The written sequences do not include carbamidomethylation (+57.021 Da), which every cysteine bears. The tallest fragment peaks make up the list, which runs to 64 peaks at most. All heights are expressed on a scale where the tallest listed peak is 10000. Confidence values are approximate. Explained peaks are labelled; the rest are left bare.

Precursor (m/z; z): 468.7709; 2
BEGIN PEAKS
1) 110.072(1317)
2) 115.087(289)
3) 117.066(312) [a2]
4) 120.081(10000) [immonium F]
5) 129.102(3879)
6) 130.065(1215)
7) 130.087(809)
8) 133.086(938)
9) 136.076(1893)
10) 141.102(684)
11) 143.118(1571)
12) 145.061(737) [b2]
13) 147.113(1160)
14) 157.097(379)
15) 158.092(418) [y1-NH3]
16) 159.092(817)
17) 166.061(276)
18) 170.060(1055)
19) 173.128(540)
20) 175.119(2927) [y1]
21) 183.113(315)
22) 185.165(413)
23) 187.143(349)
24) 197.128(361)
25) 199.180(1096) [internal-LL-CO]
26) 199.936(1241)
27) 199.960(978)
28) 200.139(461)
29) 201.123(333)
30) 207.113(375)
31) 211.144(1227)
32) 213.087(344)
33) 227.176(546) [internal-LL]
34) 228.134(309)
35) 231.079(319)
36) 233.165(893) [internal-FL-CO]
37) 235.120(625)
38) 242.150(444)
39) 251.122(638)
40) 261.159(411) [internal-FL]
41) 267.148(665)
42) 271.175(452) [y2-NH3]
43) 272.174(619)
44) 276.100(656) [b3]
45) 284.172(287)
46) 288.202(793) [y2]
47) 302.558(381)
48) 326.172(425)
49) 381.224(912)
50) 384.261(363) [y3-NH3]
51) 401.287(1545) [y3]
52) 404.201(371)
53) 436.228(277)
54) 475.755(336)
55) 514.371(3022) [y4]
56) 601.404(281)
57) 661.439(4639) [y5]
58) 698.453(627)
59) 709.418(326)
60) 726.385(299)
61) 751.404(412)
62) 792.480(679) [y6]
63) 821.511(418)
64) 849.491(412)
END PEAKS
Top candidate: SGMFLLLR
How sure: high, 99%
Could also be: nothing close
Explained intensity: 47%
Bonds covered: 6 of 7
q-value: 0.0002
From protein: Pickpocket protein 28 (GEV33_002644, A0A8J6LIL1)
Position in protein: 912-919
Neutral mass: 935.527 Da

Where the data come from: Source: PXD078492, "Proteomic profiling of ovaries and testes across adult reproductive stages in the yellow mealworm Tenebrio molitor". Organism: Tenebrio molitor. Sample details: material: ovary; time: 1 days post-eclosion. Enzyme: trypsin. Fragment spectra were generated by HCD and measured on Q Exactive HF.